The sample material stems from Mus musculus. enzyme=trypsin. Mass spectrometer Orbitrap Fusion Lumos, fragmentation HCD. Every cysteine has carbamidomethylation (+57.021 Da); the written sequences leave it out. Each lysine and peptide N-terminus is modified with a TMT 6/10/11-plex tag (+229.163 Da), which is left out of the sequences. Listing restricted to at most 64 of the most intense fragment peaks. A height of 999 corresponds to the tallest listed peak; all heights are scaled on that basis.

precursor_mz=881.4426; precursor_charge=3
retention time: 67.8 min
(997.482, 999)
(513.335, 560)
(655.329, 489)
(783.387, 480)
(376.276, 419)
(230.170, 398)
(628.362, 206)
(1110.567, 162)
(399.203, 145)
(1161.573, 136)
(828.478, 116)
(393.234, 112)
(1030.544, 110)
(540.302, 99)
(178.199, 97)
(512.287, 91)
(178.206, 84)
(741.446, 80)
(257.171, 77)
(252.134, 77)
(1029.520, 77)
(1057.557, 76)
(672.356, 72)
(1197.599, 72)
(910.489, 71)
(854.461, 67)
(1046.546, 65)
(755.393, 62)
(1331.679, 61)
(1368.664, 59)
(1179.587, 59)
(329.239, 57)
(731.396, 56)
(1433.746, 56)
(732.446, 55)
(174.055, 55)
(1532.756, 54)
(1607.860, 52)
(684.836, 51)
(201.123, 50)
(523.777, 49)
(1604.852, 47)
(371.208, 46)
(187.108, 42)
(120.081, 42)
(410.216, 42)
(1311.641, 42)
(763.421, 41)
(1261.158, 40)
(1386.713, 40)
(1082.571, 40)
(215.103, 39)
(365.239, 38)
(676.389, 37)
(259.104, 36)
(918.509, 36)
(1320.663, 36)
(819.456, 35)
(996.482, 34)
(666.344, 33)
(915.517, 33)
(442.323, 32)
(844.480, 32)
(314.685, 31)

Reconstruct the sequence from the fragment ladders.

Charge 3+ and m/z 881.4426 put the neutral mass of the precursor at 2641.306 Da.

y-ion series, C-terminus onward, starting at 19.018 (water plus a proton):
y1 376.276: +357.258 = K(+229.16)
y2 513.335: +137.059 = H
y3 628.362: +115.027 = D
y4 741.446: +113.084 = L/I
y5 828.478: +87.032 = S
y ion 1046.546: +218.068 = possibly A + M(+15.99), or M + S
y ion 1161.573: +115.027 = D
y ion 1331.679: +170.106 = possibly A + V, or G + L/I
y ion 1532.756: +201.077 = possibly N + S
Subtract the last y ion from the whole peptide (MH+): 1109.56 = an open gap

Reading the b ions from the N-terminus, with a proton (1.007) as the start:
b1 393.234: +392.227 = Y with the terminal +229.16
b2 540.302: +147.068 = F
b3 655.329: +115.027 = D
b4 783.387: +128.058 = Q
b6 997.482: +214.095 = possibly D + V
b7 1110.567: +113.085 = L/I
b8 1197.599: +87.032 = S
b9 1311.641: +114.042 = N
b10 1368.664: +57.023 = G

Between the cleavages of b 1368.664 and y 1161.573, by the precursor mass: 113.08 = L/I

Together the steps give YFDQ{214.095}LSNGLD{218.068}SLDHK, with each open stretch written as its mass. Leu and Ile weigh the same, so both are written L.

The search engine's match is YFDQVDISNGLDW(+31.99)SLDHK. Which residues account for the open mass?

The gap of 214.095 is VD, calculated 214.095.
The gap of 218.068 is W(+31.99), calculated 218.069.
Calculated mass 2641.307 Da; observed 2641.306 Da.

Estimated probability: 90%
Assigned peaks: 376.276 is y1; 513.335 is y2; 257.171 is y2(2+); 628.362 is y3; 314.685 is y3(2+); 741.446 is y4; 828.478 is y5; 1046.546 is y6; 523.777 is y6(2+); 1161.573 is y7; 1331.679 is y9; 666.344 is y9(2+); 1532.756 is y11; 393.234 is b1; 540.302 is b2; 655.329 is b3; 783.387 is b4; 997.482 is b6; 1110.567 is b7; 1197.599 is b8; 1311.641 is b9; 1368.664 is b10; 1029.520 is y6-NH3; 1179.587 is b8-H2O; 365.239 is a1; 755.393 is a4; 1082.571 is a7; 187.108 is internal VD-CO; 201.123 is internal IS; 215.103 is internal VD; 259.104 is internal SNG; 120.081 is imm. F; 230.170 is intact tag